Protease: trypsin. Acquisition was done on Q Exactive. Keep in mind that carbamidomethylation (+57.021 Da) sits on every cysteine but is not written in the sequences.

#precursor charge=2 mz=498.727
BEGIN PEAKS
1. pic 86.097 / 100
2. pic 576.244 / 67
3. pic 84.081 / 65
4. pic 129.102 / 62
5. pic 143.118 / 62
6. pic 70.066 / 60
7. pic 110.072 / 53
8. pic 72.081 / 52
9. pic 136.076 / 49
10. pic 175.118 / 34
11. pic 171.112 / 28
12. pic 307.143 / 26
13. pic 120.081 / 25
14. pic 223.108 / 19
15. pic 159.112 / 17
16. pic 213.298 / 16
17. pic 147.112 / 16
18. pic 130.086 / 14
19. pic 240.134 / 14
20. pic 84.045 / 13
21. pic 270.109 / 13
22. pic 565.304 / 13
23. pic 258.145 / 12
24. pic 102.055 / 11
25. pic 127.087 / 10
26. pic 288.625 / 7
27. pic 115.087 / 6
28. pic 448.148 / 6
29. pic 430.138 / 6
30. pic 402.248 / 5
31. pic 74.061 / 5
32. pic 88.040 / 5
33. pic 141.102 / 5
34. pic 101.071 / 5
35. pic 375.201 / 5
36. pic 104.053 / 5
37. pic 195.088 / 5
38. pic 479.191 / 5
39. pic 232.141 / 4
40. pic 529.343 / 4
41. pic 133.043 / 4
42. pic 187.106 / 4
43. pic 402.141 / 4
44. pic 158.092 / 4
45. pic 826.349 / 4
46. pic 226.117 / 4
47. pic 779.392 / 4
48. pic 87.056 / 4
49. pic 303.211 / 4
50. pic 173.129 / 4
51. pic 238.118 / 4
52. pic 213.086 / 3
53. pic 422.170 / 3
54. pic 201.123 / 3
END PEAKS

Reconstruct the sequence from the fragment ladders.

The precursor ion (m/z 498.727, charge 2+) has a neutral mass of 995.439 Da.

From a start of water plus a proton (19.018), the y ions read from the C-terminal end:
y1 147.112: +128.094 = K
y2 307.143: +160.031 = C(+57.02)
y3 422.170: +115.027 = D
y4 479.191: +57.021 = G
y5 576.244: +97.053 = P
Going from the last y ion to the whole peptide (MH+): 420.20 = residues not identified by this step

b ladder as read from the N-terminus, with a proton (1.007) as the base:
b2 171.112: +170.105 = maybe A + V, or G + L/I; order not shown
b3 258.145: +87.033 = S

From b 258.145, y 576.244 and the neutral mass: 163.06 = Y

Putting the steps together: (170.105 Da)SYPGDCK. This is not a full sequence.

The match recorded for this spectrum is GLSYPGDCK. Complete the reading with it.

GL accounts for the 170.105 gap (calc. 170.106).
Total: 995.438 Da calculated, 995.439 Da from the precursor.

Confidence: confident, 99%
Identified fragments:
  86.097 immonium L/I
  576.244 y5
  84.081 immonium K-17
  129.102 y1-18
  143.118 a2
  70.066 immonium P
  136.076 immonium Y
  171.112 b2
  307.143 y2
  147.112 y1
  130.086 y1-17
  240.134 b3-18
  270.109 PGD internal
  258.145 b3
  288.625 y5^2
  430.138 PGDC internal
  88.040 immonium D
  479.191 y4
  133.043 immonium C(cam)
  173.129 LS-28 internal
  422.170 y3
  201.123 LS internal